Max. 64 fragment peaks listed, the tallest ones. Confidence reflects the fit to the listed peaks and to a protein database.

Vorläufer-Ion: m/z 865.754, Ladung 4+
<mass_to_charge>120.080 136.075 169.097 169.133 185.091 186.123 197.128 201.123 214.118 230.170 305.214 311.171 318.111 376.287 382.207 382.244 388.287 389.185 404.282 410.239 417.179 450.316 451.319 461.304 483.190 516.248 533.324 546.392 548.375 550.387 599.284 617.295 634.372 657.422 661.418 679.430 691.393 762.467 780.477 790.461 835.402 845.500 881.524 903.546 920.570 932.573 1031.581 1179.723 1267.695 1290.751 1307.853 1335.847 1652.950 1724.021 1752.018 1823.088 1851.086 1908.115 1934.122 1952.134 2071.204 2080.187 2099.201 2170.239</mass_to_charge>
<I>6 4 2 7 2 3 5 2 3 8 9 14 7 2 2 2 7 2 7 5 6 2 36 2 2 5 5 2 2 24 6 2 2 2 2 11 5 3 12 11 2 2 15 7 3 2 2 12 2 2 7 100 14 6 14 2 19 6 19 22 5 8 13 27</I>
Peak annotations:
1335.85 → b7
451.32 → y1
2170.24 → b15
550.39 → y2
1952.13 → b13
1851.09 → b12
1934.12 → b13-H2O
881.52 → y5
311.17 → int(PVN)
1752.02 → b11
1652.95 → b10
2099.20 → b14
780.48 → y4
790.46 → b5
679.43 → y3
305.21 → whole tag
318.11 → int(PGM(diox))
1307.85 → a7
404.28 → b1
903.55 → b6
169.13 → int(PV-CO)
1724.02 → a11
120.08 → immonium F
417.18 → int(PGM(diox)V)
197.13 → int(PV)
691.39 → b4
2071.20 → a14
516.25 → int(PGM(diox)VV)
410.24 → int(PVNV)
533.32 → b2
186.12 → int(VN-CO)
214.12 → int(VN)
762.47 → y4-H2O
617.30 → int(PGM(diox)VVT)
376.29 → a1
1290.75 → y9
634.37 → b3
1823.09 → a12
382.21 → int(APVN)
201.12 → int(VT)
661.42 → y3-H2O
169.10 → int(AP)
546.39 → int(LK(tmtpro))
Sequence: (tmtpro)-VETGVLK(tmtpro)PGM(diox)VVTFAPVNVTTEVK(tmtpro)
Posterior probability: 75%
Neutral mass: 3458.987 Da

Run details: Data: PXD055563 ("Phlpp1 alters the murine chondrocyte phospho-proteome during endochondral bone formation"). Source organism: Mus musculus. Proteolysis was carried out with trypsin. For these measurements the instrument was Orbitrap Fusion Lumos.